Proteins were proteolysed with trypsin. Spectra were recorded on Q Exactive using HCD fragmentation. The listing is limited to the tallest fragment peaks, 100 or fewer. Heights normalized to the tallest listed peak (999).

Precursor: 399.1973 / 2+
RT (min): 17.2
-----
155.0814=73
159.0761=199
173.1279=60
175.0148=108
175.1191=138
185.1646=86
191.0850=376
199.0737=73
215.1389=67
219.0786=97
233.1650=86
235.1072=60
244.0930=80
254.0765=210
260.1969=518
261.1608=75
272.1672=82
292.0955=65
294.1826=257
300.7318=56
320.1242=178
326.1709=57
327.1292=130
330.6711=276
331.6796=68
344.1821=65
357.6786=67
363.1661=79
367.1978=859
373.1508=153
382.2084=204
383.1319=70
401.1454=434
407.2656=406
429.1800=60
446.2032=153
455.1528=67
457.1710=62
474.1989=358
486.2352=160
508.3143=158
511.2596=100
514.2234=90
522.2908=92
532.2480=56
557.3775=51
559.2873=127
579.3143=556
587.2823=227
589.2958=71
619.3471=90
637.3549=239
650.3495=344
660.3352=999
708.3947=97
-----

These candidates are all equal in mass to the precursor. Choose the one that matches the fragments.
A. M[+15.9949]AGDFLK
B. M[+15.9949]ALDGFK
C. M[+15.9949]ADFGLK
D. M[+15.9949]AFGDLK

The answer is M[+15.9949]AGDFLK, option A.

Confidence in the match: 0.99
Explained peaks: 155.0814 b(2)-CH4SO; 191.0850 a(2); 219.0786 b(2); 244.0930 int(AGD); 260.1969 y(2); 320.1242 int(GDF); 327.1292 b(4)-CH4SO; 367.1978 prec-CH4SO(2+); 407.2656 y(3); 474.1989 b(5)-CH4SO; 522.2908 y(4); 579.3143 y(5); 587.2823 b(6)-CH4SO; 650.3495 y(6)